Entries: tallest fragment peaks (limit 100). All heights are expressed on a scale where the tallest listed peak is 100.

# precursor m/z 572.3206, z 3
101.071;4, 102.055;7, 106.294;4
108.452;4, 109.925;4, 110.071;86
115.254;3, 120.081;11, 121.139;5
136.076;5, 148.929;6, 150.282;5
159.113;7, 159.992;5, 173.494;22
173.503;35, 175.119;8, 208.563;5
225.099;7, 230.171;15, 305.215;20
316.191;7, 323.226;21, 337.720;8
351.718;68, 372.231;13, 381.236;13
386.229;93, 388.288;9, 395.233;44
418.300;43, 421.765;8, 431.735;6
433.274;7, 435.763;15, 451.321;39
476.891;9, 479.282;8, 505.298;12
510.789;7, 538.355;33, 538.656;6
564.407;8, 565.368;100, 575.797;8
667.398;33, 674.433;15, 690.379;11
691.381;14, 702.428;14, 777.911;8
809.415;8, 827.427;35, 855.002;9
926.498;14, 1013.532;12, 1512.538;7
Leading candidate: (+304.21)-LFHSVC(+57.02)ESK(+304.21)
Estimated probability: 99%
Competing matches: none in contention
PTMs: a TMTpro tag on the N-terminus, carbamidomethylation on C6 and a TMTpro tag on K9
Elemental formula: C64[13C]14H125N15[15N]4O21S
Mass error: +1.8 ppm
Intensity explained: 68%
Bonds covered: 8 of 8
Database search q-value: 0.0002
Protein: N-alpha-acetyltransferase 15, NatA auxiliary subunit (Naa15, Q80UM3)
Location: 715-723
Observed mass: 1713.940 Da
Stretches of unproven order: none
Peak identities: 565.368 = b2; 386.229 = b4-H2O++; 110.071 = immonium H; 351.718 = b3++; 395.233 = b4++; 418.300 = b1; 451.321 = y1; 827.427 = y4; 538.355 = y2; 667.398 = y3; 305.215 = tag ion; 435.763 = b5-H2O++; 674.433 = a3; 702.428 = b3; 926.498 = y5; 1013.532 = y6; 120.081 = immonium F; 809.415 = y4-H2O; 575.797 = y7++; 102.055 = immonium E; 225.099 = internal HS

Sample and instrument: The sample was prepared from Mus musculus. Proteins were proteolysed with trypsin. Instrument: Orbitrap Fusion, HCD.